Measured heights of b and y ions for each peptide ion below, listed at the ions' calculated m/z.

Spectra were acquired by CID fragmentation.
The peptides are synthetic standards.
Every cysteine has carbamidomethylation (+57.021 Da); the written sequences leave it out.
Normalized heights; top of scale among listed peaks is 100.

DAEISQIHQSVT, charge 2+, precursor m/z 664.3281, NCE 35
187.071 1 b2
219.134 1 y2
306.166 1 y3
316.114 10 b3
429.198 9 b4
434.225 5 y4
450.233 1 y8(2+)
506.775 2 y9(2+)
511.749 3 b9(2+)
516.230 4 b5
555.265 13 b10(2+)
571.283 19 y5
571.296 19 y10(2+)
604.799 100 b11(2+)
606.815 6 y11(2+)
644.289 7 b6
684.367 9 y6
757.373 13 b7
812.426 7 y7
894.432 9 b8
899.458 25 y8
1012.542 7 y9
1022.490 2 b9
1109.522 8 b10
1141.585 1 y10
1208.591 4 b11
1212.622 1 y11

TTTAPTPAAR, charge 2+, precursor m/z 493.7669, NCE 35
175.119 21 y1
203.103 9 b2
246.156 6 y2
258.150 2 y5(2+)
304.150 5 b3
306.677 8 y6(2+)
375.187 36 b4
392.719 25 y8(2+)
414.246 21 y4
443.243 21 y9(2+)
472.240 61 b5
573.288 11 b6
612.346 100 y6
683.383 17 y7
741.378 6 b8
784.431 32 y8
812.415 5 b9
885.479 1 y9

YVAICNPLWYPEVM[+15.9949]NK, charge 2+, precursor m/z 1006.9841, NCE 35
334.176 2 b3
408.191 6 y3
447.260 2 b4
507.260 4 y4
598.294 1 y9(2+)
607.291 4 b5
636.302 1 y5
646.821 1 y10(2+)
721.334 6 b6
733.355 90 y6
783.858 3 y12(2+)
818.387 4 b7
840.400 10 y13(2+)
875.918 19 y14(2+)
896.418 100 y7
925.452 1 y15(2+)
931.471 14 b8
1082.498 21 y8
1117.550 35 b9
1195.582 3 y9
1280.613 37 b10
1292.634 33 y10
1377.666 1 b11
1406.677 14 y11
1506.709 2 b12
1566.708 14 y12
1605.777 4 b13
1679.792 1 y13
1750.829 1 y14
1752.812 1 b14
1849.898 1 y15
1866.855 1 b15

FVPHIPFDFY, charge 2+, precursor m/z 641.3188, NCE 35
182.081 3 y1
247.144 22 b2
329.150 29 y2
344.197 1 b3
346.200 1 b6(2+)
444.177 3 y3
477.248 6 b8(2+)
481.256 3 b4
518.250 85 y8(2+)
550.782 70 b9(2+)
567.785 1 y9(2+)
591.245 4 y4
594.340 68 b5
688.298 76 y5
691.393 4 b6
801.382 4 y6
838.461 11 b7
938.441 1 y7
953.488 40 b8
1035.493 100 y8
1100.556 31 b9
1134.562 1 y9

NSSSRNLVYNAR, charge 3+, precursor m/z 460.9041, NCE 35
175.119 1 y1
180.603 1 y3(2+)
202.082 6 b2
246.156 1 y2
262.135 7 y4(2+)
266.627 1 b5(2+)
289.114 2 b3
311.669 5 y5(2+)
323.649 1 b6(2+)
360.199 10 y3
368.211 1 y6(2+)
376.146 1 b4
380.191 18 b7(2+)
425.233 1 y7(2+)
429.725 46 b8(2+)
503.283 3 y8(2+)
511.257 4 b9(2+)
523.262 100 y4
532.247 1 b5
546.799 23 y9(2+)
568.278 1 b10(2+)
590.315 26 y10(2+)
603.797 1 b11(2+)
622.331 17 y5
633.831 9 y11(2+)
646.290 1 b6
735.415 1 y6
759.374 5 b7
849.458 1 y7
858.443 2 b8

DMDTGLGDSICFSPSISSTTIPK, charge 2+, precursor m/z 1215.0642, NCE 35
357.250 1 y3
362.102 1 b3
458.297 2 y4
463.149 1 b4
520.171 1 b5
559.309 4 y11(2+)
559.345 4 y5
632.843 1 y12(2+)
633.255 7 b6
646.377 4 y6
690.276 3 b7
733.409 25 y7
769.400 3 y14(2+)
805.303 6 b8
846.493 4 y8
870.430 1 y16(2+)
892.335 6 b9
933.525 4 y9
955.482 2 y18(2+)
1005.419 19 b10
1030.578 100 y10
1117.610 85 y11
1165.450 12 b11
1264.678 30 y12
1312.518 26 b12
1399.550 32 b13
1424.709 91 y13
1537.793 14 y14
1583.635 2 b15
1624.825 19 y15
1696.719 12 b16
1739.852 5 y16
1783.751 3 b17
1796.874 22 y17
1870.783 2 b18
1909.958 1 y18
1966.979 1 y19
1971.831 2 b19

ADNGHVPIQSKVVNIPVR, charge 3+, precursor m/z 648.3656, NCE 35
186.124 1 y3(2+)
187.071 1 b2
274.187 1 y2
297.635 1 b6(2+)
299.687 1 y5(2+)
301.114 1 b3
346.162 1 b7(2+)
349.221 1 y6(2+)
358.136 1 b4
371.240 18 y3
398.756 1 y7(2+)
402.704 2 b8(2+)
462.803 6 y8(2+)
466.733 2 b9(2+)
484.324 9 y4
495.195 13 b5
506.319 9 y9(2+)
510.249 2 b10(2+)
570.348 7 y10(2+)
574.296 12 b11(2+)
594.263 46 b6
598.367 31 y5
623.831 25 b12(2+)
626.890 4 y11(2+)
673.365 9 b13(2+)
675.417 100 y12(2+)
691.316 2 b7
697.436 55 y6
724.951 42 y13(2+)
730.386 3 b14(2+)
786.928 9 b15(2+)
793.480 11 y14(2+)
796.504 61 y7
804.400 13 b8
821.991 6 y15(2+)
879.013 9 y16(2+)
884.989 3 b17(2+)
924.599 6 y8
932.458 19 b9
936.526 1 y17(2+)
1011.631 13 y9
1019.490 10 b10
1139.690 2 y10
1147.585 3 b11
1246.654 1 b12
1345.722 1 b13
1349.826 3 y12

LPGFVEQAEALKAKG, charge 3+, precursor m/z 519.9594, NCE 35
202.137 1 y4(2+)
204.134 1 y2
211.144 7 b2
258.679 2 y5(2+)
268.166 1 b3
275.171 5 y3
294.197 7 y6(2+)
358.719 2 y7(2+)
394.237 4 y8(2+)
403.266 8 y4
415.234 6 b4
458.267 5 y9(2+)
514.302 10 b5
516.350 1 y5
522.788 1 y10(2+)
572.322 36 y11(2+)
587.388 15 y6
642.353 1 b12(2+)
643.345 6 b6
645.856 7 y12(2+)
674.367 78 y13(2+)
677.872 2 b13(2+)
716.430 10 y7
722.893 100 y14(2+)
741.919 2 b14(2+)
771.404 10 b7
787.467 6 y8
842.441 8 b8
915.526 1 y9
971.483 4 b9
1042.520 3 b10
1044.568 1 y10
1143.637 1 y11
1155.604 1 b11
1283.699 1 b12

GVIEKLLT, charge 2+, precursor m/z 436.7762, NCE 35
157.097 10 b2
233.150 3 y2
264.163 1 b5(2+)
270.181 11 b3
302.189 1 y5(2+)
320.705 1 b6(2+)
346.234 1 y3
358.731 100 y6(2+)
377.247 8 b7(2+)
399.224 6 b4
408.265 1 y7(2+)
474.329 10 y4
527.319 2 b5
603.371 32 y5
640.403 6 b6
716.455 50 y6
753.487 39 b7
815.524 1 y7